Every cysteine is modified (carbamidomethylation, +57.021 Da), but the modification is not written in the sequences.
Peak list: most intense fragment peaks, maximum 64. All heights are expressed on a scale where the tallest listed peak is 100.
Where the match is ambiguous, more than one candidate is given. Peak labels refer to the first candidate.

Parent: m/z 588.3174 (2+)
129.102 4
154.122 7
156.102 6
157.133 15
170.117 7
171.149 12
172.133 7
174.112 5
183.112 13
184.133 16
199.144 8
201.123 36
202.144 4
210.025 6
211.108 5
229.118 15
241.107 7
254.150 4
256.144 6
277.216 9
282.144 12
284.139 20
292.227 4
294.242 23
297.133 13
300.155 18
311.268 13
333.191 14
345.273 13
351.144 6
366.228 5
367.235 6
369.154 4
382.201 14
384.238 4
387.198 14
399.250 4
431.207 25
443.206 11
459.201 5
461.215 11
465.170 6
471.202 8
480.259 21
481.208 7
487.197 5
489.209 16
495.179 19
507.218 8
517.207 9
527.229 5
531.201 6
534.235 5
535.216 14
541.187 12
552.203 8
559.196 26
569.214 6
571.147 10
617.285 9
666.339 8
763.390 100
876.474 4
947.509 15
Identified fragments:
129.102	y1-H2O
201.123	a2
211.108	b2-H2O
229.118	b2
282.144	b3-H2O
300.155	b3
333.191	y2
382.201	y5 2+
431.207	int PWF
480.259	y3
617.285	int PWFW
666.339	y4
763.390	y5
876.474	y6
947.509	y7
Hits:
1. EVAIPWFWK (almost certain, 99%)
Mods: none
Precursor error: +2.3 ppm
Explained intensity: 40%
Neutral mass: 1174.620 Da
Order not fixed by the main ion series: E1-V2, W8-K9

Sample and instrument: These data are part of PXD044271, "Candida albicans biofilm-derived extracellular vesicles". Organism: Candida albicans. Sample conditions: strain: SC5314; material: biofilm-derived extracellular vesicles; medium: RPMI 1640 with HEPES; time: 48 h biofilm growth. Proteins were cut into peptides with trypsin. MS used: Q Exactive HF.